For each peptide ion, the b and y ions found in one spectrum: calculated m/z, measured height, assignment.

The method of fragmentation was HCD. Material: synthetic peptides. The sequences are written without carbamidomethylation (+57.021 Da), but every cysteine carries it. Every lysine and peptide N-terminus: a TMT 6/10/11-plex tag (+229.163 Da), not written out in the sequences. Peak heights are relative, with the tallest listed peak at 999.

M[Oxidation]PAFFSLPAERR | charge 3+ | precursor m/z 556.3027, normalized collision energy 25
166.1137   999 (y2++), 175.1190   250 (y1+), 314.6799   549 (y5++), 331.2201   60 (y2+),
371.2219   70 (y6++), 377.2056   140 (b1+), 414.7379   60 (y7++), 460.2627   20 (y3+),
488.2722   50 (y8++), 531.2997   50 (y4+), 545.2955   140 (b3+), 561.8063   20 (y9++),
628.3525   799 (y5+), 645.8513   260 (y11++), 692.3639   250 (b4+), 741.4366   30 (y6+),
746.8947   200 (b11++), 828.4686   40 (y7+), 839.4323   80 (b5+), 926.4644   230 (b6+),
975.5370   100 (y8+), 1039.5485   150 (b7+), 1336.6809   210 (b10+)

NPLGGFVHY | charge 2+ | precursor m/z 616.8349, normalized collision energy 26
319.1401   589 (y2+), 344.2131   110 (b1+), 418.2085   50 (y3+), 526.2980   669 (b8++),
554.3500   50 (b3+), 611.3714   30 (b4+), 622.2984   10 (y5+), 668.3929   130 (b5+),
679.3198   20 (y6+), 815.4613   430 (b6+), 889.4567   60 (y8+), 914.5297   999 (b7+)

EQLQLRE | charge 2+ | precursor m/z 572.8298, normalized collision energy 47
148.0604   40 (y1+), 304.1616   80 (y2+), 359.2128   410 (b1+), 417.2456   90 (y3+),
487.2714   999 (b2+), 545.3042   40 (y4+), 600.3555   420 (b3+), 658.3882   80 (y5+),
728.4140   240 (b4+), 786.4468   110 (y6+)

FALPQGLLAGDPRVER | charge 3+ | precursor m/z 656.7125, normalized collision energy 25
175.1190   40 (y1+), 328.6956   999 (y5++), 561.3598   30 (b3+), 656.3839   330 (y5+),
704.3888   20 (y13++), 796.4493   10 (y15++), 828.4323   10 (y7+), 843.4926   20 (b6+),
897.5092   40 (b15++), 899.4694   10 (y8+), 956.5767   10 (b7+), 1312.7462   200 (b11+)

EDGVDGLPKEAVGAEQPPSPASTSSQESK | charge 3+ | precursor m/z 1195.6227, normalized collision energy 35
359.2128   90 (b1+), 376.2757   110 (y1+), 463.3078   170 (y2+), 474.2397   340 (b2+),
531.2612   50 (b3+), 577.2985   10 (y9++), 592.3503   100 (y3+), 625.8250   110 (y10++),
630.3297   80 (b4+), 669.3409   30 (y11++), 685.3900   70 (b9++), 717.8673   70 (y12++),
720.4089   80 (y4+), 745.3566   579 (b5+), 749.9113   220 (b10++), 766.3937   999 (y13++),
785.4299   230 (b11++), 802.3781   90 (b6+), 807.4410   100 (y5+), 834.9641   240 (b12++),
863.4748   190 (b13++), 894.4730   130 (y6+), 898.9933   200 (b14++), 915.4621   250 (b7+),
963.5146   460 (b15++), 995.5207   100 (y7+), 1027.5439   779 (b16++), 1076.0703   60 (b17++),
1082.5527   160 (y8+), 1153.5898   50 (y9+), 1168.1127   50 (b19++), 1250.6426   420 (y10+),
1287.1766   20 (y21++), 1335.7030   70 (y22++), 1337.6746   140 (y11+), 1369.7727   20 (b9+),
1420.7557   80 (y24++), 1434.7274   220 (y12+), 1498.8153   30 (b10+), 1531.7802   490 (y13+),
1926.0221   20 (b15+)

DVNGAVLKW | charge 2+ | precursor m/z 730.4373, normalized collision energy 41
345.1971   949 (b1+), 444.2656   250 (b2+), 558.3085   250 (b3+), 562.3550   380 (y2+),
615.3300   460 (b4+), 628.3923   80 (b8++), 675.4391   250 (y3+), 686.3671   999 (b5+),
774.5075   100 (y4+), 785.4355   589 (b6+), 845.5446   40 (y5+), 898.5195   270 (b7+),
902.5661   80 (y6+), 1016.6090   70 (y7+), 1115.6775   60 (y8+)

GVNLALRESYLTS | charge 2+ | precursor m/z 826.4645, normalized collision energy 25
207.0975   60 (y2+), 287.1917   40 (b1+), 320.1816   30 (y3+), 386.2601   110 (b2+),
477.3083   60 (b7++), 500.3030   30 (b3+), 541.8296   100 (b8++), 585.3456   70 (b9++),
613.3871   70 (b4+), 666.8773   160 (b10++), 684.4242   60 (b5+), 723.4193   569 (b11++),
773.9432   999 (b12++), 797.5082   40 (b6+), 1266.6688   40 (y11+)

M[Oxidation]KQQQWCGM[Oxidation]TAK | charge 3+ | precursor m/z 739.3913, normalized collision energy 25
376.2757   400 (y1+), 377.2056   100 (b1+), 431.7647   100 (b3++), 447.3128   400 (y2+),
456.7277   200 (y6++), 495.7940   300 (b4++), 548.3605   400 (y3+), 549.7673   200 (y7++),
559.8232   899 (b5++), 652.8629   899 (b6++), 695.3959   100 (y4+), 732.8782   999 (b7++),
752.4174   599 (y5+), 761.3890   300 (b8++), 834.9067   400 (b9++), 885.4305   300 (b10++),
912.4481   599 (y6+), 920.4841   200 (y11++), 1098.5273   300 (y7+), 1226.5859   100 (y8+),
1304.7185   100 (b6+)

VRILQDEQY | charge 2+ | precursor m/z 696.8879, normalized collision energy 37
182.0812   90 (y1+), 310.1397   20 (y2+), 329.2386   40 (b1+), 356.2576   30 (b4++),
420.2869   80 (b5++), 477.8003   999 (b6++), 485.3397   60 (b2+), 542.3217   320 (b7++),
598.4238   20 (b3+), 606.3509   190 (b8++), 711.5079   50 (b4+), 839.5665   60 (b5+),
954.5934   290 (b6+), 1064.5371   20 (y8+), 1083.6360   120 (b7+), 1211.6946   20 (b8+)